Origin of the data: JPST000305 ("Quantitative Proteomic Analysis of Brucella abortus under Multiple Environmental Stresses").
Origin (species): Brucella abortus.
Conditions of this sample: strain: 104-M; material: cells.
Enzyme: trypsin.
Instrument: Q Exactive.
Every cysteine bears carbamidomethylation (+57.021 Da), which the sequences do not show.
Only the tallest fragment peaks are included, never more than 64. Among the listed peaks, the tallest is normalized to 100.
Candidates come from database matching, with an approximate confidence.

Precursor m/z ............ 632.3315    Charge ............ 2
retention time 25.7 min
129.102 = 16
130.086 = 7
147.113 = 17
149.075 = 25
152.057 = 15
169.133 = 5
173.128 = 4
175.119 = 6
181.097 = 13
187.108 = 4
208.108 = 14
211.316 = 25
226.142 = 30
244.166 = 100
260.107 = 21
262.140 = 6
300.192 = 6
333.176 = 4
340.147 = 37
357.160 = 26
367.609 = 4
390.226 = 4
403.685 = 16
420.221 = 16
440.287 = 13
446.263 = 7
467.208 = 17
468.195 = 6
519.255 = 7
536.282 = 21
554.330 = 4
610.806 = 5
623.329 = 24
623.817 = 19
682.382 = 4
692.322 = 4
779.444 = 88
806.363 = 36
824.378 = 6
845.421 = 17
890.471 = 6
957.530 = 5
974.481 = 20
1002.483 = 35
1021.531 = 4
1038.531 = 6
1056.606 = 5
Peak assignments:
- 147.113: y1 +K
- 244.166: y2 +P
- 440.287: y4 +PV
- 554.330: y5 +N
- 682.382: y6 +Q
- 779.444: y7 +P
- 390.226: y7++
- 1038.531: y9 +MQ
- 357.160: b3 +QPM
- 824.378: b7
- 129.102: y1-H2O
- 130.086: y1-NH3
- 890.471: y8-NH3
- 208.108: b2-H2O
- 467.208: b4-H2O
- 468.195: b4-NH3
- 692.322: b6-H2O
- 806.363: b7-H2O
- 1002.483: b9-H2O
- 623.329: precursor-H2O++
- 623.817: precursor-NH3++
- 260.107: internal MQ
- 536.282: internal PQNPV
Peptide call: QPMQPQNPVPK
P(correct): 99%
Close rivals: none
Modified residues: none
Molecular formula: C55H90N16O16S
Mass error: +3.4 ppm
Share of listed intensity explained: 63%
Bonds covered: 8 of 10
Protein: Dihydrolipoyl dehydrogenase (lpdA-1, Q57D13)
Position in protein: 137-147
Protein's organism: Brucella abortus
Observed mass: 1262.648 Da
Residues whose order the peaks leave open: Q1-P2, P8-V9